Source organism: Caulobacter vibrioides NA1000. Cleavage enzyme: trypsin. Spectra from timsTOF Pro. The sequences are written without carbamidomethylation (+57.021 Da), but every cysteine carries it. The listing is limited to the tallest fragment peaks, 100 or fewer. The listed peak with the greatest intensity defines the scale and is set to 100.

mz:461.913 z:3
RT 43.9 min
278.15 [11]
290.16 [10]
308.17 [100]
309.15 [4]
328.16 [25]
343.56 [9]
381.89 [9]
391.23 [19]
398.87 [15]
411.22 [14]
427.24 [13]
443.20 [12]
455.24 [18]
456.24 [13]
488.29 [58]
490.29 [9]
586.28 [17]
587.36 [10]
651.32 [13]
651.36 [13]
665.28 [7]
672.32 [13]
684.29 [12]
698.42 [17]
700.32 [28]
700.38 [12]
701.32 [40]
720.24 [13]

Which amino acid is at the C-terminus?
Lysine (K).

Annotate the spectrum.
278.15 y2 +MK
391.23 y3 +L
488.29 y4 +P
587.36 y5 +V
308.17 b3 +GLH
455.24 b4 +F
586.28 b5 +M
700.32 b6 +N
290.16 b3-H2O
427.24 a4
672.32 a6
456.24 prec-NH3+++

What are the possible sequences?
1. GLHFMNPVPLMK	secure, 99%

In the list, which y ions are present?
y2, y3, y4 and y5.

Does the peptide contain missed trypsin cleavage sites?
Zero missed sites.